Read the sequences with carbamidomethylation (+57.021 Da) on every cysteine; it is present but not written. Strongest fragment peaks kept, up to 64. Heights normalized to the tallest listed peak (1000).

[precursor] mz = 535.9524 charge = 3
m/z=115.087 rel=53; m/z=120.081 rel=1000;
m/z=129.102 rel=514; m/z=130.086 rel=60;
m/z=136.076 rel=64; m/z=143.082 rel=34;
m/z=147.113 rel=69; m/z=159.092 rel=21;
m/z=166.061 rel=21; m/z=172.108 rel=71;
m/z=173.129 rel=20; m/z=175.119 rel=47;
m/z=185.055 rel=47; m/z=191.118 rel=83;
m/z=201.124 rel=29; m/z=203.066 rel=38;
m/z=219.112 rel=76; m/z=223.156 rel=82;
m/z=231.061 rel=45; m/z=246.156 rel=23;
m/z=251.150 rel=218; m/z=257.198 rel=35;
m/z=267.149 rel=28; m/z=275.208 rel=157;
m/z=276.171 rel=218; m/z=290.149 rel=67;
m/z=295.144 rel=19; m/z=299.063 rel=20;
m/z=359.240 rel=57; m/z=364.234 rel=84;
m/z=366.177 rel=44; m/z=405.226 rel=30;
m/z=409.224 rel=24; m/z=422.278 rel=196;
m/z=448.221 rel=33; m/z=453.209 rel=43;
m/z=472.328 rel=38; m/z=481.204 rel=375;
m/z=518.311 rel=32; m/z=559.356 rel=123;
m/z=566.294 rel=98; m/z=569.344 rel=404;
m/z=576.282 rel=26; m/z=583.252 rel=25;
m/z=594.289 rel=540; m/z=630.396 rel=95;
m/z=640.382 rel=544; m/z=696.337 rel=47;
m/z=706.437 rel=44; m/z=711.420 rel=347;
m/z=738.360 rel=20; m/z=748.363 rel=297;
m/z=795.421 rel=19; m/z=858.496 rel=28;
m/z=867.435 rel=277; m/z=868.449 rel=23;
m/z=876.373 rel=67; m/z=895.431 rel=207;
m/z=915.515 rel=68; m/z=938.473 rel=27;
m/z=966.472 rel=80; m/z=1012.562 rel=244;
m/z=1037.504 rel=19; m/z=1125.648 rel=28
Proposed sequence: DDIHLPGFAAFFKK
Est. probability: 0.99
Other possibilities: -
Chemical formula: C78H112N18O19 | Monoisotopic mass: 1604.8351 Da | Mass error: +0.2 ppm | Bond coverage: 11 of 13 | Protein's organism: Nematostella vectensis
Fragment ions:
m/z 115.09: int AA-CO
m/z 120.08: imm(F)
m/z 129.10: y1-H2O
m/z 130.09: y1-NH3
m/z 143.08: int AA
m/z 147.11: y1
m/z 191.12: int FA-CO
m/z 203.07: a2
m/z 219.11: int FA
m/z 223.16: int IH-CO
m/z 231.06: b2
m/z 251.15: int IH
m/z 257.20: y2-H2O
m/z 267.15: int FF-CO
m/z 275.21: y2
m/z 276.17: int FK
m/z 290.15: int FAA
m/z 295.14: int FF
m/z 364.23: int IHL
m/z 366.18: int DIH
m/z 405.23: int HLPG
m/z 422.28: y3
m/z 448.22: b8(2+)
m/z 453.21: a4
m/z 481.20: b4
m/z 566.29: a5
m/z 569.34: y4
m/z 576.28: b5-H2O
m/z 594.29: b5
m/z 640.38: y5
m/z 711.42: y6
m/z 748.36: b7
m/z 858.50: y7
m/z 867.44: a8
m/z 895.43: b8
m/z 915.52: y8
m/z 938.47: a9
m/z 966.47: b9
m/z 1012.56: y9
m/z 1037.50: b10
m/z 1125.65: y10

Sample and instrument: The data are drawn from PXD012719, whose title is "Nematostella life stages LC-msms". Sample species: Nematostella vectensis. Proteins were digested with trypsin. Instrument of acquisition: Q Exactive. Charge deconvolution was applied to those fragments whose charge was readable.